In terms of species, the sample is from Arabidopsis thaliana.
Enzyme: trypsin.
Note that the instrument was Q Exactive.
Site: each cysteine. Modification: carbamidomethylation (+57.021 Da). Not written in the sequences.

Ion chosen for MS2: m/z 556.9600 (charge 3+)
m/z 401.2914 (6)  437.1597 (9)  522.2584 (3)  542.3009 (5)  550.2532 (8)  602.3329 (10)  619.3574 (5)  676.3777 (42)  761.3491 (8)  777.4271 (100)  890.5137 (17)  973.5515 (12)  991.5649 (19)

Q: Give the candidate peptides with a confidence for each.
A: SGYELQTLTGW[Dioxidation]LLR, probability 0.90

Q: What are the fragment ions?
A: 401.2914: y3 +LLR | 619.3574: y4 +W[Dioxidation] | 676.3777: y5 +G | 777.4271: y6 +T | 890.5137: y7 +L | 991.5649: y8 +T | 550.2532: b5 | 602.3329: y4-NH3 | 973.5515: y8-H2O | 761.3491: b7-H2O | 522.2584: a5

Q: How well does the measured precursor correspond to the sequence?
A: That is an error of +3.8 ppm, since the calculated m/z is 556.9579.